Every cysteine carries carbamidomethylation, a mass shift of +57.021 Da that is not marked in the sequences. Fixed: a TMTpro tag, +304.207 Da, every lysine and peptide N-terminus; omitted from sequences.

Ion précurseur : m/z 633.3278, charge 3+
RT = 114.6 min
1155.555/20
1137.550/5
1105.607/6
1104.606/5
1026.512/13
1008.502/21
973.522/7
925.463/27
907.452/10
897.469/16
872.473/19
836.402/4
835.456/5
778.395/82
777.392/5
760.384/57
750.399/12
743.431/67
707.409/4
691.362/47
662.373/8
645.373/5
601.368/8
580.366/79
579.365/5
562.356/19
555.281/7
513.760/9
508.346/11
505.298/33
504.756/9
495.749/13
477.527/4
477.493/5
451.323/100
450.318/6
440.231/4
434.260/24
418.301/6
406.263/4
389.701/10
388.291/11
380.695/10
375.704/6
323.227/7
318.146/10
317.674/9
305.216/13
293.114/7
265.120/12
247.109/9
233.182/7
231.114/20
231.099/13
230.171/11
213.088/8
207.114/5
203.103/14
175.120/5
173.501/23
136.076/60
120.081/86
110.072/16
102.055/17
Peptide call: EAEGSFTEYEK (99%)
PTMs: only the fixed ones | Theoretical neutral mass: 1896.9602 Da | Precursor error: +0.7 ppm | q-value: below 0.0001 | From protein: Nuclear autoantigenic sperm protein (Nasp, Q99MD9) | Organism: Mus musculus | Order not shown by the fragments: E3-G4
What each peak is:
1155.555/20 b8
1137.550/5 b8-H2O
1105.607/6 ?
1104.606/5 ?
1026.512/13 b7
1008.502/21 b7-H2O
973.522/7 y5
925.463/27 b6
907.452/10 b6-H2O
897.469/16 a6
872.473/19 y4
836.402/4 ?
835.456/5 ?
778.395/82 b5
777.392/5 ?
760.384/57 b5-H2O
750.399/12 a5
743.431/67 y3
707.409/4 ?
691.362/47 b4
662.373/8 ?
645.373/5 ?
601.368/8 ?
580.366/79 y2
579.365/5 ?
562.356/19 y2-H2O
555.281/7 ?
513.760/9 ?
508.346/11 ?
505.298/33 b2
504.756/9 ?
495.749/13 ?
477.527/4 ?
477.493/5 ?
451.323/100 y1
450.318/6 ?
440.231/4 ?
434.260/24 b1
418.301/6 ?
406.263/4 a1
389.701/10 ?
388.291/11 ?
380.695/10 ?
375.704/6 ?
323.227/7 ?
318.146/10 ?
317.674/9 ?
305.216/13 whole tag
293.114/7 internal EY
265.120/12 internal EY-CO
247.109/9 ?
233.182/7 ?
231.114/20 ?
231.099/13 internal TE
230.171/11 ?
213.088/8 internal TE-H2O
207.114/5 ?
203.103/14 internal TE-CO
175.120/5 ?
173.501/23 ?
136.076/60 imm. Y
120.081/86 imm. F
110.072/16 ?
102.055/17 imm. E

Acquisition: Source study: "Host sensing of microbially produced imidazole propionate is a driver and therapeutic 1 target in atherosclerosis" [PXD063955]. Species of origin: Mus musculus. The study tests whether the microbial metabolite imidazole propionate (ImP) drives atherosclerosis through the imidazoline-1 receptor in myeloid cells. Mouse bone marrow-derived macrophages and embryonic fibroblasts were treated in vitro with or without ImP (10 µM), with or without the receptor antagonist AGN192403, for 3 h, then analysed by proteomics and phosphoproteomics. For digestion, trypsin was used. Spectra were recorded on Orbitrap Fusion using HCD fragmentation.